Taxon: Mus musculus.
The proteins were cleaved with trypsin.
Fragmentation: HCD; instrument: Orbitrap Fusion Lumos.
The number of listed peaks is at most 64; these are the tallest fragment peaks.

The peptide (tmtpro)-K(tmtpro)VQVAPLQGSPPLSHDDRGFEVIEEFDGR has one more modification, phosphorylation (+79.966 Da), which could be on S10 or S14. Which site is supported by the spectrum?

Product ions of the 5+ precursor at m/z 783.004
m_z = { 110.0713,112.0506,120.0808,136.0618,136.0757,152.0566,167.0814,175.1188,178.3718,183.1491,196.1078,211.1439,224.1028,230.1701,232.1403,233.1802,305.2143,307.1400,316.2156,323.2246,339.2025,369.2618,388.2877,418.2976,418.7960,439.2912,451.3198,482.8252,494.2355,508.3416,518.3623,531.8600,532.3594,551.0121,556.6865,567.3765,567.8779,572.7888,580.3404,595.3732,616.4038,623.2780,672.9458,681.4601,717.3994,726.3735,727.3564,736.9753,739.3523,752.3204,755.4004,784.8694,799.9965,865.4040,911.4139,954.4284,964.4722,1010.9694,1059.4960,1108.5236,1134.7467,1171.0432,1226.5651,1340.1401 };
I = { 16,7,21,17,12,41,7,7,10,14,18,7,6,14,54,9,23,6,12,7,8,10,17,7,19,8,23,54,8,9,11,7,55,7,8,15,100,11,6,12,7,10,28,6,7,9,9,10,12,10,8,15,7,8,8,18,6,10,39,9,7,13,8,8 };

Modification at S10 explains y16^2+ at 954.4284, y17^2+ at 1010.9694 and y18^2+ at 1059.4960; modification at S14 does not. The modification is located at S10, i.e. (tmtpro)-K(tmtpro)VQVAPLQGS(ph)PPLSHDDRGFEVIEEFDGR.

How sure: confident
Peak identities: 110.07 is imm H, 120.08 is imm F, 175.12 is y1, 183.15 is internal-PL-CO, 211.14 is internal-PL, 232.14 is y2, 305.21 is intact tag, 339.20 is internal-PLQ, 369.26 is b1^2+, 418.80 is b2^2+, 482.83 is b3^2+, 494.24 is y4, 532.36 is b4^2+, 567.88 is b5^2+, 616.40 is b6^2+, 623.28 is y5, 672.95 is b7^2+, 727.36 is y12^2+, 736.98 is b8^2+, 752.32 is y6, 784.87 is y13^2+, 800.00 is b10-H3PO4^2+, 865.40 is y7, 954.43 is y16^2+, 964.47 is y8, 1010.97 is y17^2+, 1059.50 is y18^2+, 1134.75 is b5, 1171.04 is y21-H3PO4^2+, 1340.14 is y24-H3PO4^2+